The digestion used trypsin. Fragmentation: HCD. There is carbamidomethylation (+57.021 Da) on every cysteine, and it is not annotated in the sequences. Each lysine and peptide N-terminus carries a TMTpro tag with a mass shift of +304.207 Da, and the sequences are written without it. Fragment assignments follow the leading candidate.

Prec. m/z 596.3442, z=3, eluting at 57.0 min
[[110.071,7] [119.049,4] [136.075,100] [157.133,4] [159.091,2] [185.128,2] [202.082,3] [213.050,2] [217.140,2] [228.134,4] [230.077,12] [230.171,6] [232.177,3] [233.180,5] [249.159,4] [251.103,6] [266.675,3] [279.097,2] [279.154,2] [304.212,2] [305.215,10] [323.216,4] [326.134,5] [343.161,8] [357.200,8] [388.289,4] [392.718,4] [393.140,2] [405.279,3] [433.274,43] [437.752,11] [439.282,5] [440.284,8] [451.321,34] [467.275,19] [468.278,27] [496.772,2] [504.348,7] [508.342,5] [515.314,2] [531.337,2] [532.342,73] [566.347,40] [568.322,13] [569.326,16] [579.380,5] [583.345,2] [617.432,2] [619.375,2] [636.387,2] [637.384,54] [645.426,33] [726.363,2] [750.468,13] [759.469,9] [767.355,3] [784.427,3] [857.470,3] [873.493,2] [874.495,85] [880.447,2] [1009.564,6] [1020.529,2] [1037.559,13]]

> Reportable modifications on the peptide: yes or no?
No, nothing to report.

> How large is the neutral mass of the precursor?
The calculation (m/z − 1.00728) × 3 returns 1786.011 Da.

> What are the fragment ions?
451.321 [y1 +K] | 566.347 [y2 +D] | 637.384 [y3 +A] | 750.468 [y4 +L] | 433.274 [b1 +Q] | 532.342 [b2 +V] | 645.426 [b3 +L] | 759.469 [b4 +N] | 874.495 [b5 +D] | 1037.559 [b6 +Y] | 619.375 [y3-H2O] | 515.314 [b2-NH3] | 857.470 [b5-NH3] | 1020.529 [b6-NH3] | 405.279 [a1] | 504.348 [a2] | 617.432 [a3] | 1009.564 [a6] | 157.133 [LA-CO internal] | 185.128 [LA internal] | 202.082 [ND-CO internal] | 228.134 [LN internal] | 230.077 [ND internal] | 251.103 [DY-CO internal] | 279.097 [DY internal] | 343.161 [LND internal] | 393.140 [NDY internal] | 136.075 [immonium Y] | 305.215 [cleaved tag]

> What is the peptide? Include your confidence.
QVLNDYLADK
Match probability: 99%

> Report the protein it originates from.
Elongation factor 1-beta (EEF1B2, P24534), residues 13 to 22.